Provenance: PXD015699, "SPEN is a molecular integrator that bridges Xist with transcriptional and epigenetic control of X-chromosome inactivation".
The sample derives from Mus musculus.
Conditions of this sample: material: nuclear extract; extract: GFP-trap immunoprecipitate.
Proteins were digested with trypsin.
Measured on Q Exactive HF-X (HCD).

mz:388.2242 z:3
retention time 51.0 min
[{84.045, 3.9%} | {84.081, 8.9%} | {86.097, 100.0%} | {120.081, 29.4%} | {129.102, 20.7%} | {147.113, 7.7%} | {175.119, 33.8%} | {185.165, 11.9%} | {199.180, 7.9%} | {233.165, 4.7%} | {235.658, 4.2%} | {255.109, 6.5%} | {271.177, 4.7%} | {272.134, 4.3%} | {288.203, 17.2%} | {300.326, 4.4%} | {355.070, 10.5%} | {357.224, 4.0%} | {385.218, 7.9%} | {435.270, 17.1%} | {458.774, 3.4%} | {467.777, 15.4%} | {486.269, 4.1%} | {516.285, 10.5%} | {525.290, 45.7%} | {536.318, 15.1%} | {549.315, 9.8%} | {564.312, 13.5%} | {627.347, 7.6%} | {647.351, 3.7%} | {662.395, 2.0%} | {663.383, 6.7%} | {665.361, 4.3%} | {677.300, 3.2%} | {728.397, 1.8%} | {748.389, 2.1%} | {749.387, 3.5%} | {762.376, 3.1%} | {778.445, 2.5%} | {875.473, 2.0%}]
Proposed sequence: LDRLETFLR
Certainty: 0.99
Formula: C52H87N15O15
Monoisotopic mass: 1161.6506 Da
Precursor mass error: +0.1 ppm
Intensity explained: 71%
From protein: Supervillin (Svil, Q8K4L3)
Residues: 1223-1231
Precursor neutral mass: 1161.651 Da
Order taken from the database: none
Explained peaks: Imm-E-H2O = 84.045, Imm-L/I = 86.097, Imm-F = 120.081, y1 = 175.119, y2-NH3 = 271.177, int. DR = 272.134, y2 = 288.203, a3 = 357.224, b3 = 385.218, y3 = 435.270, y7-H2O²⁺ = 458.774, y7²⁺ = 467.777, y8-H2O²⁺ = 516.285, y8²⁺ = 525.290, y4 = 536.318, b5 = 627.347, y5-H2O = 647.351, y5 = 665.361, b6 = 728.397, y6 = 778.445